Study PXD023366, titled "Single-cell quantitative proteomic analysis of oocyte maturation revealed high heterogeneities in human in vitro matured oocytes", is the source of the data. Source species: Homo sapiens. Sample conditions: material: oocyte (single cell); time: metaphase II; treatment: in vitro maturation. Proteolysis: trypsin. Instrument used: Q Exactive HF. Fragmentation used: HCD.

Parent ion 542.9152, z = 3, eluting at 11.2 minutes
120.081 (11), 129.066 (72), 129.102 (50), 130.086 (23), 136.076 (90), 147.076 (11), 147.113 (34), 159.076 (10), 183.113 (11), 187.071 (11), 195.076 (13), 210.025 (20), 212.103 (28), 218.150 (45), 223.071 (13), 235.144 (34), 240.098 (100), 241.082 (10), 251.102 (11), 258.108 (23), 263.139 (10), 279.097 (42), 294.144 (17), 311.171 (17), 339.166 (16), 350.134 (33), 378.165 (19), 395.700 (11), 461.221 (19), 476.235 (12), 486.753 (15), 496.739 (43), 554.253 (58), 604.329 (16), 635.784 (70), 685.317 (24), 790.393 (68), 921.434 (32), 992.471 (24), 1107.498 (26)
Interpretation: EQVYDAMGEKEEAK (very strong)
Modified residues: none
Error: -0.3 ppm
Protein match: Nuclear autoantigenic sperm protein (NASP, P49321)
Position in protein: 145-158
Organism: Homo sapiens
Neutral mass: 1625.724 Da
Fragment ions:
m/z 240.098: b(2)-H2O
m/z 136.076: Y immonium
m/z 635.784: y(11)^2+
m/z 790.393: y(7)
m/z 554.253: y(10)^2+
m/z 129.102: y(1)-H2O
m/z 218.150: y(2)
m/z 496.739: y(9)^2+
m/z 279.097: internal-YD
m/z 147.113: y(1)
m/z 235.144: internal-VY-CO
m/z 350.134: internal-YDA
m/z 921.434: y(8)
m/z 1107.498: y(10)
m/z 685.317: y(12)^2+
m/z 992.471: y(9)
m/z 130.086: y(1)-NH3
m/z 258.108: b(2)
m/z 461.221: y(8)^2+
m/z 378.165: internal-VYD
m/z 339.166: b(3)-H2O
m/z 604.329: y(5)
m/z 476.235: y(4)
m/z 395.700: y(7)^2+
m/z 251.102: internal-YD-CO
m/z 187.071: internal-DA
m/z 159.076: internal-DA-CO
m/z 263.139: internal-VY
m/z 241.082: b(2)-NH3